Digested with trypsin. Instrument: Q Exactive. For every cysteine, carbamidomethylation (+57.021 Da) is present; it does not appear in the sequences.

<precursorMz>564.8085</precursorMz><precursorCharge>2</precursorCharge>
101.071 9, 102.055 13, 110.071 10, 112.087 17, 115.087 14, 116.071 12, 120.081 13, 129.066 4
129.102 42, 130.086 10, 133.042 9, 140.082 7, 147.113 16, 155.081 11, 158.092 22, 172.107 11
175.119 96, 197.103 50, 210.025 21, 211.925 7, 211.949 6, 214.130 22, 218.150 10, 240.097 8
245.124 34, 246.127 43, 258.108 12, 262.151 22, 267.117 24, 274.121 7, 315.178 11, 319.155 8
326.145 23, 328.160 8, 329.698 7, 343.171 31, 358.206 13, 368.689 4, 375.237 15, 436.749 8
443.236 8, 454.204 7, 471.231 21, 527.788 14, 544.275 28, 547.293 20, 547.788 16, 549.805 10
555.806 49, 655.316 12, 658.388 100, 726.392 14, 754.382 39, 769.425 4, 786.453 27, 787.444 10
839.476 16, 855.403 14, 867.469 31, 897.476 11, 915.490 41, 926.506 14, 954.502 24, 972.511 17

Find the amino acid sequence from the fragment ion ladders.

The precursor ion at m/z 564.8085 carries charge 2+, so its neutral mass is 1127.602 Da.

For the y series, read from the C-terminus and start from water plus a proton (19.018):
y1 175.119: +156.101 = R
y2 262.151: +87.032 = S
y3 375.237: +113.086 = L/I
y(n) 658.388: +283.151 = a gap (could be P + W, in either order)
y(n) 786.453: +128.065 = Q
y(n) 915.490: +129.037 = E
From the final y ion to the full peptide (MH+): 213.12 = a gap (could be G + R, or N + V, in either order)

Beginning at a proton (1.007), read the b ions from the N-terminus:
b2 214.130: +213.123 = a gap (could be G + R, or N + V, in either order)
b3 343.171: +129.041 = E
b4 471.231: +128.060 = Q
b6 655.316: +184.085 = a gap (could be P + S, in either order)
b7 754.382: +99.066 = V
b8 867.469: +113.087 = L/I
b9 954.502: +87.033 = S
MH+ minus water minus the last b ion: 156.10 = R

Result: {213.123}EQ{184.085}VLSR, incomplete where a mass is shown. L stands for leucine or isoleucine, which have the same mass.

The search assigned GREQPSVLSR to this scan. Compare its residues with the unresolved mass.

GR weighs 213.123, for the gap of 213.123.
PS weighs 184.085, for the gap of 184.085.
Peptide mass: 1127.605 Da (calculated).

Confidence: 99%
Fragment annotation: 101.07 = immonium Q; 102.06 = immonium E; 112.09 = immonium R-NH3; 158.09 = y1-NH3+; 175.12 = y1+; 197.10 = b2-NH3+; 214.13 = b2+; 240.10 = internal EQ-H2O; 245.12 = y2-NH3+; 258.11 = internal EQ; 262.15 = y2+; 315.18 = a3+; 319.16 = b6-H2O++; 326.15 = b3-NH3+; 328.16 = b6++; 329.70 = y6++; 343.17 = b3+; 358.21 = y3-NH3+; 368.69 = b7-H2O++; 375.24 = y3+; 443.24 = a4+; 454.20 = b4-NH3+; 471.23 = b4+; 527.79 = y9-NH3++; 555.81 = parent-H2O++; 655.32 = b6+; 658.39 = y6+; 726.39 = a7+; 754.38 = b7+; 769.43 = y7-NH3+; 786.45 = y7+; 839.48 = a8+; 867.47 = b8+; 897.48 = y8-H2O+; 915.49 = y8+; 926.51 = a9+; 954.50 = b9+